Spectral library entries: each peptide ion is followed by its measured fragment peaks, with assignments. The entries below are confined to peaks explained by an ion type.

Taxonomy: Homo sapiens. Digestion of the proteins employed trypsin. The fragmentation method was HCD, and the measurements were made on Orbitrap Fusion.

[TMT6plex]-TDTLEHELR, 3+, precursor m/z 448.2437
- 158.092 <20> y1-NH3
- 175.118 <52> y1
- 230.169 <100> cleaved tag
- 277.655 <37> y4++
- 288.202 <45> y2
- 331.218 <12> b1
- 417.245 <38> y3
- 446.244 <80> b2
- 519.296 <21> a3
- 529.281 <13> b3-H2O
- 547.292 <76> b3
- 554.302 <48> y4
- 632.377 <11> a4
- 660.380 <22> b4
- 665.334 <13> y5-H2O
- 683.347 <34> y5
- 789.420 <18> b5
Reliability: 99%